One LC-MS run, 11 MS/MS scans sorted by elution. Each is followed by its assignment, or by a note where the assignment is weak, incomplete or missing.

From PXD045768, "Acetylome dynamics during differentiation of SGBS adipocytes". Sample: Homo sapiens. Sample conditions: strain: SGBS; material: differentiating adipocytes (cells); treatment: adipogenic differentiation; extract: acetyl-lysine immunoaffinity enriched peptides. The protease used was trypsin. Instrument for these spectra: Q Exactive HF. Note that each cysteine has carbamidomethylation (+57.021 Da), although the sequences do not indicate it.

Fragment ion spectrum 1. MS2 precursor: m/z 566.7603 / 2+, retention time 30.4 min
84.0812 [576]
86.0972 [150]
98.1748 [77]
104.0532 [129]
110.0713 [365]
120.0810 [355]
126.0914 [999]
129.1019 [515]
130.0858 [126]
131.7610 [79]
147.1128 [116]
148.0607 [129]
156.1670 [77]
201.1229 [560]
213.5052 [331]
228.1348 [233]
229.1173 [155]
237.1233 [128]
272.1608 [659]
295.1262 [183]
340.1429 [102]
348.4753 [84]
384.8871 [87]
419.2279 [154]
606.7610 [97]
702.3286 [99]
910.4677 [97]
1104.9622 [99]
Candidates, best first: no peptide assigned

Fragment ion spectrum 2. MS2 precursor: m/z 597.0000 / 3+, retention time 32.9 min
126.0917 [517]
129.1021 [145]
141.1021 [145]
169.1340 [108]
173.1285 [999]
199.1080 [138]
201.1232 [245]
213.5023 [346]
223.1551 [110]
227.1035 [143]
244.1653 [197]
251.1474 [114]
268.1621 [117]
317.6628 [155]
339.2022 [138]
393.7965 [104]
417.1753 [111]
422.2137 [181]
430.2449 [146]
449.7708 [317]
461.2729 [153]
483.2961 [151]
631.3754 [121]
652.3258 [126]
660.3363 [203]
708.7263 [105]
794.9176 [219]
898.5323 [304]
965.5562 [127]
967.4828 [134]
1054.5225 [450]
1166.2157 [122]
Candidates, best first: no peptide assigned

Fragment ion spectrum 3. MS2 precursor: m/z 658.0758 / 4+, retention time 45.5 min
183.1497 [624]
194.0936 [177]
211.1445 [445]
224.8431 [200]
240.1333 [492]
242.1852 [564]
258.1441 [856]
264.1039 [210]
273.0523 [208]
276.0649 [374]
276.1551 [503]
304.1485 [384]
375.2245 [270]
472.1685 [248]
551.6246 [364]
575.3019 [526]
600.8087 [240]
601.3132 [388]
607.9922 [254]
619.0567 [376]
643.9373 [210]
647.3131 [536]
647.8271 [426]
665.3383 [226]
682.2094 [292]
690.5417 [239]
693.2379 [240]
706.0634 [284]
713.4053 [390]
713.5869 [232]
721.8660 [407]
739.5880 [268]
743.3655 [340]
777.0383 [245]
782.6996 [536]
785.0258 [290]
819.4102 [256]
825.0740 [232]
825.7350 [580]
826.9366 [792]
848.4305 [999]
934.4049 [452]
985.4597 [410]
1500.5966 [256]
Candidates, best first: unknown

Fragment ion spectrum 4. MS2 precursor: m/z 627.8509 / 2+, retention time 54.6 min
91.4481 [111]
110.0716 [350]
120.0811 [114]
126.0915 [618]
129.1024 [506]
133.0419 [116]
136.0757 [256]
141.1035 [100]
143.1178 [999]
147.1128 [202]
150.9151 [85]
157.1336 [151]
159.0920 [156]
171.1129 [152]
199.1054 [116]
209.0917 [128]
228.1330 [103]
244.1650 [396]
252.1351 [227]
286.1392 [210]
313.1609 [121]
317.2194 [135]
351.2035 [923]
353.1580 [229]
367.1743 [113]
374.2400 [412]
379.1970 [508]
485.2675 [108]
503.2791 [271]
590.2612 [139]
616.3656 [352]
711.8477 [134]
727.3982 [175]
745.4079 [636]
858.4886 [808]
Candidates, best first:
1. EPAVLELEGK(ac)K (confidence 0.99)
Source protein: Adenylyl cyclase-associated protein 1 (CAP1, Q01518)
Stretches of unproven order: E1-V4
Fragment matches: imm. K(ac)-NH3 at 126.0915 | y1-H2O+ at 129.1024 | imm. K(ac) at 143.1178 | y1+ at 147.1128 | a2+ at 199.1054 | b2-H2O+ at 209.0917 | y2+ at 317.2194 | y3+ at 374.2400 | b4-H2O+ at 379.1970 | y4-H2O+ at 485.2675 | y4+ at 503.2791 | y5+ at 616.3656 | y6-H2O+ at 727.3982 | y6+ at 745.4079 | y7+ at 858.4886

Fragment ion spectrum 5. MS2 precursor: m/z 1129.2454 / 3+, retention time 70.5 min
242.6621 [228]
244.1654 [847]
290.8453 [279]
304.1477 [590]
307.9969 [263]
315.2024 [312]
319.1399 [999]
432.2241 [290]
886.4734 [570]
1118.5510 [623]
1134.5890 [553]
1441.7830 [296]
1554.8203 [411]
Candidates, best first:
1. NGFIQSLKDDPSQSTNVLGEAK(ac)KLNESQAPK (confidence 0.55)
2. NGFIQSLKDDPSQSTNVLGEAKK(ac)LNESQAPK (confidence 0.35)
The doubt is over which residue is modified.
Source protein: Immunoglobulin G-binding protein A (spa, P38507)
Fragment matches for the leading candidate: y2+ at 244.1654 | y3+ at 315.2024 | b3+ at 319.1399 | b4+ at 432.2241 | y8+ at 886.4734 | b10+ at 1118.5510 | y21++ at 1134.5890 | y13+ at 1441.7830 | y14+ at 1554.8203

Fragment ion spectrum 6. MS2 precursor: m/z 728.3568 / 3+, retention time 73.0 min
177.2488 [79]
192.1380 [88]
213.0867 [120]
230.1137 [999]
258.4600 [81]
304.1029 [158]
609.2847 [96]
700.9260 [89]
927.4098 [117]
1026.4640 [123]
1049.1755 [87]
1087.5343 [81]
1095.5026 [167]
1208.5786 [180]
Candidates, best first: unidentified

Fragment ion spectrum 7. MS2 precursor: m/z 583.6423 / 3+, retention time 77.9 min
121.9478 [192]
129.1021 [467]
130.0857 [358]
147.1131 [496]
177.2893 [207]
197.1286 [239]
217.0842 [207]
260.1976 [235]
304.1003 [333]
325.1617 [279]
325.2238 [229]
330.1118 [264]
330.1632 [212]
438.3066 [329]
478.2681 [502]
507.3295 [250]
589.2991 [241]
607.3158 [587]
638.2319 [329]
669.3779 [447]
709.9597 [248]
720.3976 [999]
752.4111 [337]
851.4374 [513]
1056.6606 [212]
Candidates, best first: unassigned

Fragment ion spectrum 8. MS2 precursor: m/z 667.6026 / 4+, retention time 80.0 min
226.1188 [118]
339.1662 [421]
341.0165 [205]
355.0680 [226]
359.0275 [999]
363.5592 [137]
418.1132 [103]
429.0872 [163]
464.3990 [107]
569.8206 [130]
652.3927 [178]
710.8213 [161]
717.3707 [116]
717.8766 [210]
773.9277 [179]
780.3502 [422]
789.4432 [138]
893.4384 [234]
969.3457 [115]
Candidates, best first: unidentified

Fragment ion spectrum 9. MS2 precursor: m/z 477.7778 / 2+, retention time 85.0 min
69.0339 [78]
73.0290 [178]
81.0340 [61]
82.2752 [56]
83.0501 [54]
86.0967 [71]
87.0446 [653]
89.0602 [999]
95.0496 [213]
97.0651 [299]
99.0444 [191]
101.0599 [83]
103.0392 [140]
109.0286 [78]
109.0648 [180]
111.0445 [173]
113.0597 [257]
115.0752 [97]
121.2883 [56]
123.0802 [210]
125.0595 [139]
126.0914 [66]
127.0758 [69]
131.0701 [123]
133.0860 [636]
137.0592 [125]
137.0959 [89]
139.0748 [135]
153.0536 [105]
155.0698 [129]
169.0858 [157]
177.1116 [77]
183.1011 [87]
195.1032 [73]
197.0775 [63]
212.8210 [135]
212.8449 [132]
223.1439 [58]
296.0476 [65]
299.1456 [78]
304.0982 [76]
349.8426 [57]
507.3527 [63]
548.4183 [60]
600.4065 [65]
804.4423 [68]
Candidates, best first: not identified

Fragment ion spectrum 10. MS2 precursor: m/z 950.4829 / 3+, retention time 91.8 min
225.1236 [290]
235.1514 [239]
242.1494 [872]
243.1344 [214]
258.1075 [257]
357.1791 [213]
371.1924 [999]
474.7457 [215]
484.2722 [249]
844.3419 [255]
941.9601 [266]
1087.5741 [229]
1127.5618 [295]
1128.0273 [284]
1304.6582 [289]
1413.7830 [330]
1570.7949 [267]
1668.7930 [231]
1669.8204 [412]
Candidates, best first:
1. IQEIIEQLDVTTSEYEK(ac)EKLNER (confidence 0.50)
2. IQEIIEQLDVTTSEYEKEK(ac)LNER (confidence 0.35)
The doubt is over which residue is modified.
Source protein: 60 kDa heat shock protein, mitochondrial (HSPD1, P10809)
Fragment matches for the leading candidate: b2-NH3+ at 225.1236 | b2+ at 242.1494 | internal-EI at 243.1344 | internal-QE at 258.1075 | internal-QLD at 357.1791 | b3+ at 371.1924 | b4+ at 484.2722 | y15++ at 941.9601 | y8+ at 1087.5741 | y21++ at 1304.6582 | y13+ at 1668.7930

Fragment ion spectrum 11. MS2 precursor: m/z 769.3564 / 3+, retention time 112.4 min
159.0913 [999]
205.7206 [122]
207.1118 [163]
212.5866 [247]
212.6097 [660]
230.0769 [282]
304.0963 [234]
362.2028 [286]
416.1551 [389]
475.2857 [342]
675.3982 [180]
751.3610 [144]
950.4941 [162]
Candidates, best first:
1. DNWVSFM(ox)DTMLQM(ox)SILGSAK (confidence 0.45)
2. DNWVSFMDTM(ox)LQM(ox)SILGSAK (confidence 0.40)
The doubt is over which residue is modified.
Source protein: Fatty acid synthase (FASN, P49327)
Fragment matches for the leading candidate: imm. W at 159.0913 | b2+ at 230.0769 | y4+ at 362.2028 | b3+ at 416.1551 | y5+ at 475.2857 | y7+ at 675.3982 | y9+ at 950.4941